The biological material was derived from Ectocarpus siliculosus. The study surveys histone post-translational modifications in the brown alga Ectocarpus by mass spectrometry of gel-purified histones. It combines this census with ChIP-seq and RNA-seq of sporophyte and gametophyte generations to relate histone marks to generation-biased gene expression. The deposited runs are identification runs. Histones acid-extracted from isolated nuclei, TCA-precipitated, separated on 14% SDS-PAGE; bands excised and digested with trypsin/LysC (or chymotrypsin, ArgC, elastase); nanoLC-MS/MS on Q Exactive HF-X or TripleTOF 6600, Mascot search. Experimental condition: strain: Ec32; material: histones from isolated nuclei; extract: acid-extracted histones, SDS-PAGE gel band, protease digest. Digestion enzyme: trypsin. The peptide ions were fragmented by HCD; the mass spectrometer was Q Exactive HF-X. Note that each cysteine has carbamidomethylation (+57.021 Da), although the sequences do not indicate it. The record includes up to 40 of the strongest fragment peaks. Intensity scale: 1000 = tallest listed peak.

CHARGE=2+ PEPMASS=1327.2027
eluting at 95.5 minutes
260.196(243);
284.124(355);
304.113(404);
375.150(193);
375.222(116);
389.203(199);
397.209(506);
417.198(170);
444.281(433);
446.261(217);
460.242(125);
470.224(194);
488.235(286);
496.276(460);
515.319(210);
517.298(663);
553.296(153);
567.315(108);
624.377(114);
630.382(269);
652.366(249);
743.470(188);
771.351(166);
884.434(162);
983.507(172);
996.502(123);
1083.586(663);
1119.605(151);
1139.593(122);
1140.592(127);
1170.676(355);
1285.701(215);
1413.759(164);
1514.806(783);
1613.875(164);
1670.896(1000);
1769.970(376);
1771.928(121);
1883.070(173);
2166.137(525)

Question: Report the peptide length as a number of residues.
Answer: A total of 26 residues.

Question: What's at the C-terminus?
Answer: K (lysine).

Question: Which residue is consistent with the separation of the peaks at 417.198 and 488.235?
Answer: Subtraction gives 71.037, which matches the residue mass of alanine (A) (71.037).

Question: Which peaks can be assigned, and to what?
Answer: 260.196 y2, 375.222 y3, 446.261 y4, 517.298 y5, 630.382 y6, 743.470 y7, 1170.676 y11, 1285.701 y12, 1413.759 y13, 1514.806 y14, 1613.875 y15, 1670.896 y16, 1769.970 y17, 1083.586 y21++, 304.113 b3, 417.198 b4, 488.235 b5, 771.351 b8, 884.434 b9, 983.507 b10, 1139.593 b12, 470.224 b5-H2O, 389.203 a4, 460.242 a5, 284.124 int PGE, 397.209 int DIAP, 496.276 int PGELV, 553.296 int PGELVG, 1140.592 b12 iso1

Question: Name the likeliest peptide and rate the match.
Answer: TSDIAPGELVGVTQDGQELLIAADLK
Estimated probability: 99%

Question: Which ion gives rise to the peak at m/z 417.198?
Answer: m/z 417.198 is due to b4, that is, the first 4 residues (TSDI), charge 1+.

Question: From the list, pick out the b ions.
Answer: b3, b4, b5, b8, b9, b10 and b12.

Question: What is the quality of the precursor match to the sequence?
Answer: The calculated m/z comes out at 1327.2002, for an error of +1.9 ppm.